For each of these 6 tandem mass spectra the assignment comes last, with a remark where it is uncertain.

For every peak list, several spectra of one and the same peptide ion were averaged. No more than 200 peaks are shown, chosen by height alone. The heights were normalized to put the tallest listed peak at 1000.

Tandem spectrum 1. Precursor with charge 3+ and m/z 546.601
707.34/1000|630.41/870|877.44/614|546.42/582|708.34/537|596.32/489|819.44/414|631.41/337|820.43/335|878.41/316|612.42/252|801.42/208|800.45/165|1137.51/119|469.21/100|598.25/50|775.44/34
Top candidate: E(-18.01)MAHQQIGMEVLNR (fairly high, 90%)
Bond coverage: 4 of 13 | Organism: Escherichia coli
Fragment matches:
612.42: y5-H2O
630.41: y5
631.41: y5 iso1
707.34: b6
708.34: b6 iso1
800.45: y7-H2O
801.42: y7-NH3
877.44: b8
878.41: b8 iso1
1137.51: b10

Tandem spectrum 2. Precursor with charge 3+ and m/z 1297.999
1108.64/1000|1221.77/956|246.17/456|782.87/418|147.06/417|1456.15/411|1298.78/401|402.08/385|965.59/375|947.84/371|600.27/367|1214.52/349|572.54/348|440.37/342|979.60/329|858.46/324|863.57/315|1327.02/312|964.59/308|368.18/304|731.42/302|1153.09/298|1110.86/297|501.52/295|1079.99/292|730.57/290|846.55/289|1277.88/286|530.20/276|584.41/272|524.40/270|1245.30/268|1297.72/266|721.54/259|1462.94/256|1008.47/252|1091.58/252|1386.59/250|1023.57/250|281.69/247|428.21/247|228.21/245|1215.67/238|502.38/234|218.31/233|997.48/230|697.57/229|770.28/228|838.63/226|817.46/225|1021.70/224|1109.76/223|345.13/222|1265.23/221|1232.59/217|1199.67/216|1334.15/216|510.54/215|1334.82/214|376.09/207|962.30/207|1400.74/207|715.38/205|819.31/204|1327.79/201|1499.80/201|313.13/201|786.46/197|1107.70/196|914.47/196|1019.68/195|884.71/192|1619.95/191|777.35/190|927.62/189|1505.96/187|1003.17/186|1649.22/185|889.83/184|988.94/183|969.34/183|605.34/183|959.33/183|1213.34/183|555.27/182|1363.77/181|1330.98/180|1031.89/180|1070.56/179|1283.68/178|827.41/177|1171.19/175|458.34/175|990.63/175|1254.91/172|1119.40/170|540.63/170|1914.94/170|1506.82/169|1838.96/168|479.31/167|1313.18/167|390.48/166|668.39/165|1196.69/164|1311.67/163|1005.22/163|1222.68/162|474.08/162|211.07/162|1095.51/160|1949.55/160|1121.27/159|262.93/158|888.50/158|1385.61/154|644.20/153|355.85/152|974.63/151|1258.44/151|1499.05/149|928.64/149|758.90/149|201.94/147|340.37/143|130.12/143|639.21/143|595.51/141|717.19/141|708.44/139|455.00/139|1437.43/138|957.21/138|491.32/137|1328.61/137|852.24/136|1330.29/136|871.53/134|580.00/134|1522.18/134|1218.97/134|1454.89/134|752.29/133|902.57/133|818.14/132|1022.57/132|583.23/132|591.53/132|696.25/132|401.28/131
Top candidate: GSTVISENGATTINPDTNGDLSTLAQLLSGFSGTAVGVVK (fairly high, 90%)
Bond coverage: 13 of 39
Fragment matches:
130.12: y1-NH3
147.06: y1
228.21: y2-H2O or b3-H2O
246.17: y2 or b3
345.13: b4
440.37: b5-H2O
458.34: b5
501.52: y5
572.54: y6
730.57: y8
817.46: y9 or a9
827.41: b9-H2O
888.50: a10
964.59: y10
965.59: y20-H2O^2
974.63: y20^2
1021.70: y11
1022.57: y11 iso1
1091.58: y12-NH3
1108.64: y12
1109.76: y12 iso1
1221.77: y13
1222.68: y13 iso1
1334.82: y14
1462.94: y15

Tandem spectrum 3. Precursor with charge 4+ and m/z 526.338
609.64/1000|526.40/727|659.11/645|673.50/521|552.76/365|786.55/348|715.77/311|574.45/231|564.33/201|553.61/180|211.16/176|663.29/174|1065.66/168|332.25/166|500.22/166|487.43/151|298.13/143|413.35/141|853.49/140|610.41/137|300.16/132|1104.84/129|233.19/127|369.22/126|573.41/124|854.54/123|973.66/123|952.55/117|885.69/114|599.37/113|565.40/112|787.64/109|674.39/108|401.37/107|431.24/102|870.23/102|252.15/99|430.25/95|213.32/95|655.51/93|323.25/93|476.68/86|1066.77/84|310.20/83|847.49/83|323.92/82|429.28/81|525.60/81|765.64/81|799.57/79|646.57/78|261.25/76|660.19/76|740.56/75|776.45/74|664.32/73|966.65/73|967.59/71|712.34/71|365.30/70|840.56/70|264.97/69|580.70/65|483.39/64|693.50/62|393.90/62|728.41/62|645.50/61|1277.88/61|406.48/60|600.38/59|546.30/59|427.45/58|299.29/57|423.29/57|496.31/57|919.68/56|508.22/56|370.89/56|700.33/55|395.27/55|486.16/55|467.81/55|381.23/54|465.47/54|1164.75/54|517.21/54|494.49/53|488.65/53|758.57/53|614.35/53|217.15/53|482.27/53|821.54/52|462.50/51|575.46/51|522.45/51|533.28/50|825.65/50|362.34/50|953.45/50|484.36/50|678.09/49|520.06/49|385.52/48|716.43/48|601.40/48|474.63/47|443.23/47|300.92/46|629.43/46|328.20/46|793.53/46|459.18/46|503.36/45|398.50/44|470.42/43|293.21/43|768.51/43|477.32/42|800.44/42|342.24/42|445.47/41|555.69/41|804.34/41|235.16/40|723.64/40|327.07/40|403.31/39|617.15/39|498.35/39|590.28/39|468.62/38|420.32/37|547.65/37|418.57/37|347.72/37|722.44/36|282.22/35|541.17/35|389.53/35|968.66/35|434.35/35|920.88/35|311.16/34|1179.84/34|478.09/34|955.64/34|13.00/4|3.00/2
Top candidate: ATGKPL(+6.02)VLVLMNGRPL(+6.02)ALVK (fairly high, 90%)
Bond coverage: 8 of 19 | Organism: Escherichia coli
Fragment matches:
323.92: y6^2
369.22: y10^3
413.35: y4-NH3
430.25: y4
487.43: y9^2
500.22: b10^2
552.76: y10^2
574.45: b6
575.46: b6 iso1
609.64: y11^2
646.57: y6
655.51: b7-H2O
659.11: y12^2
673.50: b7
674.39: b7 iso1
715.77: y13^2
786.55: b8
787.64: b8 iso1
885.69: b9
973.66: y9
1104.84: y10

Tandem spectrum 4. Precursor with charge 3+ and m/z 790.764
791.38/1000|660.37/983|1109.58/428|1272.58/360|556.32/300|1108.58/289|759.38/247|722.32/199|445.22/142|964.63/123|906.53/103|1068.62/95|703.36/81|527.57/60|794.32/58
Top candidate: GPVNLQIIVSQLYADVSQGNVR (low, 60%)
Fragment matches:
445.22: y4
556.32: y5-NH3
660.37: y6
722.32: b7
759.38: y7
906.53: a9
1108.58: y10 or y20^2

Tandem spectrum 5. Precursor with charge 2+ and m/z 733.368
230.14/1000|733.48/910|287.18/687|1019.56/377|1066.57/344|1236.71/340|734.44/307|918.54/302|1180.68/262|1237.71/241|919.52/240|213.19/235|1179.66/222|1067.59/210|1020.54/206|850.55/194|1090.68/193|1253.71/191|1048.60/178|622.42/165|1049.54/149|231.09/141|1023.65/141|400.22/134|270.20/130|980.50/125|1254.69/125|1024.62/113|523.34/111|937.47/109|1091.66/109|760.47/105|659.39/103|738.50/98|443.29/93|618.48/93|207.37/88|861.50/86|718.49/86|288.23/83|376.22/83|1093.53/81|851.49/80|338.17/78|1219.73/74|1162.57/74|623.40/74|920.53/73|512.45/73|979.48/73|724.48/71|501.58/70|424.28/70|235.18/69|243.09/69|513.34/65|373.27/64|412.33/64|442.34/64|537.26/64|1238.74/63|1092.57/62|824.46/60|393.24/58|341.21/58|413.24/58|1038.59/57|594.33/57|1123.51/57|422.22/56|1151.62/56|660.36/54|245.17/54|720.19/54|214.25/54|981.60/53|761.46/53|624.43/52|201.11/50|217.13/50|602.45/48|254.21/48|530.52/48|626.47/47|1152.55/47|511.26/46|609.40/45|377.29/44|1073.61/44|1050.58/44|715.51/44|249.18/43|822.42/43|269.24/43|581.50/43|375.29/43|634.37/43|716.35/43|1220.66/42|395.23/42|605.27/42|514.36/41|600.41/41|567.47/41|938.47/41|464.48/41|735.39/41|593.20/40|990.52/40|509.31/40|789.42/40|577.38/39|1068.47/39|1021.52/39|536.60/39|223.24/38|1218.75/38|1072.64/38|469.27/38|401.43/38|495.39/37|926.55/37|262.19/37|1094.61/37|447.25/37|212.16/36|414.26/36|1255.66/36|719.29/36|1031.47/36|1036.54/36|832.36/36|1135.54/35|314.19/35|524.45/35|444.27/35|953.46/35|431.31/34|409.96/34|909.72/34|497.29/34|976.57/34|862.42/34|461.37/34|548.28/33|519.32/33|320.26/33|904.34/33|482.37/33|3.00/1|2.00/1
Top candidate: ISHGQVDLSELGPN (high, 99%)
Bond coverage: 10 of 13 | Organism: Escherichia coli
Fragment matches:
201.11: b2
212.16: y2-H2O
213.19: y2-NH3
230.14: y2
270.20: y3-NH3
287.18: y3
320.26: b3-H2O
338.17: b3
395.23: b4
400.22: y4
495.39: a5
511.26: y5-H2O
523.34: b5
524.45: b5 iso1
605.27: b6-NH3
622.42: b6
623.40: b6 iso1
850.55: b8
851.49: b8 iso1
937.47: b9
938.47: b9 iso1
1048.60: b10-H2O
1066.57: b10
1067.59: b10 iso1
1179.66: b11
1218.75: b12-H2O
1219.73: b12-NH3
1220.66: b12-NH3 iso1
1236.71: b12
1237.71: b12 iso1

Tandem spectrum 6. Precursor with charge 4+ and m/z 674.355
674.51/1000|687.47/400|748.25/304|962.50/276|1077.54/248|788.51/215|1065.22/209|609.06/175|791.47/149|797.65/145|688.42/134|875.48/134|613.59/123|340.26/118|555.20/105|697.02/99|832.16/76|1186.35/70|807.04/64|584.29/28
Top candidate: IL(+6.02)PEL(+6.02)KDDKEISSHDSSTN(+0.98)GLINR (medium, 70%); IL(+6.02)PEL(+6.02)KDDKEISSHDSSTNGLIN(+0.98)R (very low, 15%)
Organism: Escherichia coli
Fragment matches for the first candidate:
555.20: y5-NH3
687.47: y6
688.42: y6 iso1
788.51: y7
807.04: y15-H2O^2
875.48: y8
962.50: y9
1077.54: y10

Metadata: Origin (species): Escherichia coli. Fragmented by HCD. Fragment masses are of low resolution, good to about 0.5 m/z.